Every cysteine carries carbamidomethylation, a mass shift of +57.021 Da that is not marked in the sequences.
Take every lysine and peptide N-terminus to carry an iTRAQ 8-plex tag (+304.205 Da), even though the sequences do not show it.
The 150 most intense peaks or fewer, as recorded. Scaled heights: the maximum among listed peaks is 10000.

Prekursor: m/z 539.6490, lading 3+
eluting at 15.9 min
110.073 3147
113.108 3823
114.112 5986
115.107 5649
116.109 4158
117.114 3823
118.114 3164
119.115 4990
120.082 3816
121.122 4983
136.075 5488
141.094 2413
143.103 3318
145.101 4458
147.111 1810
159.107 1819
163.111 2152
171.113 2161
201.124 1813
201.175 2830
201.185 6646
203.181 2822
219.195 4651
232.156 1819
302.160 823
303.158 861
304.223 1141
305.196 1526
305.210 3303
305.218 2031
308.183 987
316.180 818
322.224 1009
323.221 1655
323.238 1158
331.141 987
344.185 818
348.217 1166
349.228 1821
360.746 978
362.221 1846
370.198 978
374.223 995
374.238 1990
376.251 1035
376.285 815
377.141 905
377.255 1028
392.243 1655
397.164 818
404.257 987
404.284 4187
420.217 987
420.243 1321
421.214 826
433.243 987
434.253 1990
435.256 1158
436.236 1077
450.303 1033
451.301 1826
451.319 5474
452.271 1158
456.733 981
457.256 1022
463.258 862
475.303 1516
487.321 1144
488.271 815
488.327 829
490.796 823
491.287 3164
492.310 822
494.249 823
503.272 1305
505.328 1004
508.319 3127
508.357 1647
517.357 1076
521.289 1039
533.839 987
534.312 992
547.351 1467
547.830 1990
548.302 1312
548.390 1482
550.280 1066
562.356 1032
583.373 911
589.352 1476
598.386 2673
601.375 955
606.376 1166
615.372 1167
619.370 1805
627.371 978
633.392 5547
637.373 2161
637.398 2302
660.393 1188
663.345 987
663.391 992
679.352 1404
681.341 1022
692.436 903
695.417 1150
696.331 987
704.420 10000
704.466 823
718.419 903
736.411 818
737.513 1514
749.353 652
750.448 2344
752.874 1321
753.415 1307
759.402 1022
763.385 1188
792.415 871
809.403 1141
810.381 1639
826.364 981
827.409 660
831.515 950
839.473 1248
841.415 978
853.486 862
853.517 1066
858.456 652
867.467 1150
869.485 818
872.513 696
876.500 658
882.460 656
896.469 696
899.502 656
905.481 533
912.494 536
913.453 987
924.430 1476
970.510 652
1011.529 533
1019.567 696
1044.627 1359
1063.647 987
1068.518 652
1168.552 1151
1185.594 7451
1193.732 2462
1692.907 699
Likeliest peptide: VTQAYLEGK [near certain, 99%]
Modifications: only the fixed ones | Precursor mass error: -8.8 ppm | Explained intensity: 34% | Precursor neutral mass: 1615.925 Da
Fragment ions:
451.319  y1
508.357  y2
637.373  y3
750.448  y4
457.256  y5(2+)
404.284  b1
505.328  b2
633.392  b3
704.420  b4
867.467  b5
619.370  y3-18
896.469  y5-17
547.830  y7-18(2+)
548.302  y7-17(2+)
487.321  b2-18
615.372  b3-18
376.285  a1
136.075  immonium Y
305.210  whole tag
113.108  reporter
114.112  reporter
115.107  reporter
116.109  reporter
117.114  reporter
118.114  reporter
119.115  reporter
121.122  reporter

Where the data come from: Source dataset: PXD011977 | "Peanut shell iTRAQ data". Organism(s): Arachis hypogaea. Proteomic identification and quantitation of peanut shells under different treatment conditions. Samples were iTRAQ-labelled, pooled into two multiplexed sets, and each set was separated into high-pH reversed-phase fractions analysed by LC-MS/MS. Sample conditions: run type: fraction series; material: shell; extract: high-pH reversed-phase peptide fraction; itraq channels: mixed treatment conditions. Digest: trypsin. Acquisition instrument: TripleTOF 5600.